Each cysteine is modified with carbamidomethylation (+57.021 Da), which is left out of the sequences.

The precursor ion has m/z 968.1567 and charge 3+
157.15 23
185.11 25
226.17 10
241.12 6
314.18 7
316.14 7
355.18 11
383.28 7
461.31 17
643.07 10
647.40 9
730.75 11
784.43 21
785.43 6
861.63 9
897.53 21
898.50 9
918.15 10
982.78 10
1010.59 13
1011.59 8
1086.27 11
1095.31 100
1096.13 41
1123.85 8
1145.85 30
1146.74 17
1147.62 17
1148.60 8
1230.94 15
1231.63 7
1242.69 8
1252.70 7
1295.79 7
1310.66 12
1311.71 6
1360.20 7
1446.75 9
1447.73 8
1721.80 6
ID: ALEEGLTPQEICDK[Label:13C(6)15N(2)]YHIIHADIYR[Label:13C(6)15N(4)]
How sure: 99%
PTMs: a heavy SILAC label on K14 and a heavy SILAC label on R24; Formula: C116[13C]12H198N28[15N]6O40S; Protein: Methionine--tRNA ligase, cytoplasmic (MARS1, P56192); Position in protein: 322-345; Residues whose order the peaks leave open: A1-E3, G5-L6, P8-Q9, C12-D13, A20-D21, I22-R24
Explained peaks:
- 157.15: a(2)
- 185.11: y(1) or b(2)
- 314.18: b(3)
- 461.31: y(3)
- 647.40: y(5)
- 730.75: y(17) 3+
- 784.43: y(6)
- 785.43: y(6) iso1
- 861.63: y(13) 2+
- 897.53: y(7)
- 898.50: y(7) iso1
- 918.15: y(14) 2+
- 982.78: y(15) 2+
- 1010.59: y(8)
- 1011.59: y(8) iso1
- 1086.27: y(17)-H2O 2+
- 1095.31: y(17) 2+
- 1145.85: y(18) 2+
- 1147.62: y(9)
- 1148.60: y(9) iso1
- 1230.94: y(20) 2+
- 1310.66: y(10)
- 1311.71: y(10) iso1
- 1446.75: y(11)
- 1447.73: y(11) iso1
- 1721.80: y(13)

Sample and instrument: The biological source of the sample is Homo sapiens. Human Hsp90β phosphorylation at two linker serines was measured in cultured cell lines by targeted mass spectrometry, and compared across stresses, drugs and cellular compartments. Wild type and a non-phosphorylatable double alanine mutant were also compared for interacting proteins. Mass spectrometer used: Orbitrap Fusion. Low-resolution MS/MS; allow 0.5 m/z on fragment masses.